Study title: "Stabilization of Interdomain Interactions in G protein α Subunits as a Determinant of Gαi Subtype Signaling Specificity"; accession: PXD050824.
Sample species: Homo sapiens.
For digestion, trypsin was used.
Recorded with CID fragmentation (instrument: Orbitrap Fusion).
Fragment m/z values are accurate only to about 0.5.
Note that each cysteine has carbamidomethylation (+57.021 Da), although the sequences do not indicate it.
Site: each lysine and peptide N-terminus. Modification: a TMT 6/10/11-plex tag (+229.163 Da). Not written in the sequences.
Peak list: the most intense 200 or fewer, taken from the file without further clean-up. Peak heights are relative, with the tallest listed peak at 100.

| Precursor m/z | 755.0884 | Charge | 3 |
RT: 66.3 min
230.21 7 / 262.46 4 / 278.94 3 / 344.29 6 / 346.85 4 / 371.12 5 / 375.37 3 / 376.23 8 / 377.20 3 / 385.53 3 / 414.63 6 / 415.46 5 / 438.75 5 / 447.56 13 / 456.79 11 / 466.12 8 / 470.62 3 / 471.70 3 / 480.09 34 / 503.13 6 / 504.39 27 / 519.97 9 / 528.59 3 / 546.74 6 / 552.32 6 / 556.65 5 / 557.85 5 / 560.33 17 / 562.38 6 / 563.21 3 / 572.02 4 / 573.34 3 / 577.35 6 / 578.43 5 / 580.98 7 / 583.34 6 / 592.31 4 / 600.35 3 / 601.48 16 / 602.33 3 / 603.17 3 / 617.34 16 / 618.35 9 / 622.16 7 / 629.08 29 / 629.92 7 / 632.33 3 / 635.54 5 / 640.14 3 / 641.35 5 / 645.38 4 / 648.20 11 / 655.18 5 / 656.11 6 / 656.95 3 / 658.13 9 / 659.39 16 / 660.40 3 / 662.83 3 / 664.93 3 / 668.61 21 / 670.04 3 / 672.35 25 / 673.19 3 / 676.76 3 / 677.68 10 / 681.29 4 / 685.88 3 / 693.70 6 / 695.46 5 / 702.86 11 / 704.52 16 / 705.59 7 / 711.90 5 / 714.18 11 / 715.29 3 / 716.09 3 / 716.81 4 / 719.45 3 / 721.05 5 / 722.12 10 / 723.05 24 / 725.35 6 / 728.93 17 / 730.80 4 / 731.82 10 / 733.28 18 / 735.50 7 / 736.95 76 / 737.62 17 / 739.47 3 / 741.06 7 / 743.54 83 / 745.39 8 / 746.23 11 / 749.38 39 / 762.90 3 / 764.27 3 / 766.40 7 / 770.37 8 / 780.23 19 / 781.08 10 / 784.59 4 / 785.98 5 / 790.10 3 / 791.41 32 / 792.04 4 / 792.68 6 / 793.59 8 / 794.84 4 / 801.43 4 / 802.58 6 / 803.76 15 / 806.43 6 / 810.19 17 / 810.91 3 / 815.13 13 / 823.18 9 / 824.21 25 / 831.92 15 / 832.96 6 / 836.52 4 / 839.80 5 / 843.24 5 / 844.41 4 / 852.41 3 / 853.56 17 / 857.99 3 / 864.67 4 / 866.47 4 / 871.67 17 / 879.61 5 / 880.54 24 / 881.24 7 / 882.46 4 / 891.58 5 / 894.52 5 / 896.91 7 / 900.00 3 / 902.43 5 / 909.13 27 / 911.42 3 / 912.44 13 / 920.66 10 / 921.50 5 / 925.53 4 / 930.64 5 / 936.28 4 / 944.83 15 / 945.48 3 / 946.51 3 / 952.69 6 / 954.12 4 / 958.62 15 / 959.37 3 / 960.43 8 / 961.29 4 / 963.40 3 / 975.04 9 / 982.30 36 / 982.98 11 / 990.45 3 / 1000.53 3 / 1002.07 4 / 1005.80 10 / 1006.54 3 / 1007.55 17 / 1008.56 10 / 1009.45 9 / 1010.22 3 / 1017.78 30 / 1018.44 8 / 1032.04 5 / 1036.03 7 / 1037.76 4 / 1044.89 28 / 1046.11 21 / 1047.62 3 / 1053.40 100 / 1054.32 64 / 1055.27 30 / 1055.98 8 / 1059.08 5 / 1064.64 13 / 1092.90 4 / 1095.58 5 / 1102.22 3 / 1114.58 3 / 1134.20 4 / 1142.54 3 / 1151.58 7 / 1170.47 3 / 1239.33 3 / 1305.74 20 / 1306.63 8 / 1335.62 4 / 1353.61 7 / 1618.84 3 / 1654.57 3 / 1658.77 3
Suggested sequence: NQEKPSNSESSLGAK
Reliability: confident, 99%
Alternatives: none close
Theoretical neutral mass: 2262.2424 Da
Intensity explained: 29%
Bonds covered: 11 of 14
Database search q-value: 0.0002
Protein match: Nuclear speckle splicing regulatory protein 1 (NSRP1, Q9H0G5)
Position in protein: 485-499
Precursor neutral mass: 2262.243 Da
Labelled peaks:
ion	m/z
y1	376.23
y2	447.56
y4	617.34
y5	704.52
y6	791.41
y7	920.66
y8	1007.55
y11	1305.74
y12++	831.92
b1	344.29
b3	601.48
b4	958.62
b4++	480.09
b7++	629.08
b8++	672.35
b9++	736.95
b11++	824.21
b12++	880.54
b13++	909.13
b14++	944.83
b11-H2O++	815.13
b12-H2O++	871.67
a3	573.34
y3 or y8++	504.39
precursor-H2O+++	749.38
b3 M+1	602.33
y5 M+1	705.59
y7 M+1	921.50
y8 M+1	1008.56
y11 M+1	1306.63